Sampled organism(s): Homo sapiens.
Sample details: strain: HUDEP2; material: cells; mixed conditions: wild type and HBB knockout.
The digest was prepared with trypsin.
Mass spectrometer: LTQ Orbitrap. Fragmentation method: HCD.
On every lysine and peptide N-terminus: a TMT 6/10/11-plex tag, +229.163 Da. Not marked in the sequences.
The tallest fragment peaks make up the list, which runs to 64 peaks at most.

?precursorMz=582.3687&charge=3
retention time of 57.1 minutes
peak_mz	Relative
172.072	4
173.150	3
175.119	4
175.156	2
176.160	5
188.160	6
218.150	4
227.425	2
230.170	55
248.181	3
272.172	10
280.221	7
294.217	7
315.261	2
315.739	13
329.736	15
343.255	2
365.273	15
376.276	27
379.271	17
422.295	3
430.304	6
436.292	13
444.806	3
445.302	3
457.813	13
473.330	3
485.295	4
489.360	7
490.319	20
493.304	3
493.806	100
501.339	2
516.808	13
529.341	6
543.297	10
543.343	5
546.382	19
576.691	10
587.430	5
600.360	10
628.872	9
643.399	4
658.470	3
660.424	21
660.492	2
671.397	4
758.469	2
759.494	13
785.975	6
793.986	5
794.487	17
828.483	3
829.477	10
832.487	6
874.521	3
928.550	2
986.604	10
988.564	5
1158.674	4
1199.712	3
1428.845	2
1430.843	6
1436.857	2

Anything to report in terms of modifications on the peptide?
No reportable modification.

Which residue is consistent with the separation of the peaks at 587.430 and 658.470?
The match is alanine (A): gap 71.040, residue mass 71.037.

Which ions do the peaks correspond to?
376.276: y1 | 489.360: y2 | 546.382: y3 | 660.424: y4 | 759.494: y5 | 874.521: y6 | 988.564: y7 | 1158.674: y9 | 587.430: b1 | 294.217: b1^2 | 658.470: b2 | 329.736: b2^2 | 379.271: b3^2 | 436.292: b4^2 | 986.604: b5 | 493.806: b5^2 | 543.343: b6^2 | 1199.712: b7 | 600.360: b7^2 | 628.872: b8^2 | 643.399: y4-17 | 485.295: b5-17^2 | 576.691: parent-17^3 | 172.072: internal NG | 230.170: cleaved tag

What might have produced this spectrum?
  KAVNDVNGLK (99%)

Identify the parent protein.
Probable rRNA-processing protein EBP2 (EBNA1BP2, Q99848), residues 45 to 54.

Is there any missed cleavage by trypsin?
Cleavage did not occur after K1; the total is 1.